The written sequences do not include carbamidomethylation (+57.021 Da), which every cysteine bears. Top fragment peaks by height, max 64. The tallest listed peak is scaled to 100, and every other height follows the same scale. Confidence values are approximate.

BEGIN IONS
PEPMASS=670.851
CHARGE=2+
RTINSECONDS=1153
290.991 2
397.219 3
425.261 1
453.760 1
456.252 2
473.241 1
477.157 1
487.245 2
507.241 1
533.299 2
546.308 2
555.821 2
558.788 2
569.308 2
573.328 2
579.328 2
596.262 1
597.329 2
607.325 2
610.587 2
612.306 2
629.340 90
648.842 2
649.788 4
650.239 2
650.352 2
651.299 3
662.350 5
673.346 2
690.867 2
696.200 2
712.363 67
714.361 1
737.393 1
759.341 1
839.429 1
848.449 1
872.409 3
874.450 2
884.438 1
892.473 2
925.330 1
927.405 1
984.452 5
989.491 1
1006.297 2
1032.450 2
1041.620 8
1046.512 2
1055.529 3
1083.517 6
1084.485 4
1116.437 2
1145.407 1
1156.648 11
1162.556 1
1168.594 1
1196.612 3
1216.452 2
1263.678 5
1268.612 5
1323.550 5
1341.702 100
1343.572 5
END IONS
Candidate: unidentified

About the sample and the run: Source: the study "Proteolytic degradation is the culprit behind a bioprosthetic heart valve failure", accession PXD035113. Species sampled: Homo sapiens. The proteins had been digested by trypsin. Acquired on maXis.